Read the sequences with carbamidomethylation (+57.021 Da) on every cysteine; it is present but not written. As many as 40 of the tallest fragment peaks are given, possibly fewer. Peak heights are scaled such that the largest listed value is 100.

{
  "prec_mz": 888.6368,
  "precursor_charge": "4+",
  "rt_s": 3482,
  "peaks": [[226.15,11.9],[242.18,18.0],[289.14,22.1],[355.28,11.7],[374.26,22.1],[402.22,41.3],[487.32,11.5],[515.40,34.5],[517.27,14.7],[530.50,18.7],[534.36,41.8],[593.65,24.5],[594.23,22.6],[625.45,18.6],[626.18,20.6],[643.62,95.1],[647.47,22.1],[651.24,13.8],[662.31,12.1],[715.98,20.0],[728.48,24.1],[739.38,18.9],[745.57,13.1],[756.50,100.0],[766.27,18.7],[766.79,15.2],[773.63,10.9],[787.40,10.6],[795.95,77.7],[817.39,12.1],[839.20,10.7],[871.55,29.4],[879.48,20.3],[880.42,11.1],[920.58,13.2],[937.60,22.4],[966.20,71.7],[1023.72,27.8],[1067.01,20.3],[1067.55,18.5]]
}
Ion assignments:
  643.62 y5
  715.98 y12^2
  937.60 y16^2
  966.20 y17^2 +G
  1023.72 y18^2 +D
  1067.01 y19^2 +S
  817.39 b7
  879.48 b17-18^2
  625.45 y16^3 or y5-18
Top hit: TDEDRTVMDGGLESDGPNMTEN(deam)GLEDESRPQR [likely, 70%]; else anything else [unlikely, 30%]
Observed mass: 3550.518 Da

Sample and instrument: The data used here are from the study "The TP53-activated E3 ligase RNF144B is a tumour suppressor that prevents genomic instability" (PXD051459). Taxon: Mus musculus. The sample: material: oncogene-expressing (E1A, HRas G12V) mouse embryonic fibroblasts; genotype: Rnf144b knockdown (shRNA); medium: DMEM with 10% FBS. The proteins underwent trypsin digestion. Fragment spectra were generated by HCD and measured on Orbitrap Eclipse. Expect fragment mass errors of up to 0.5 m/z.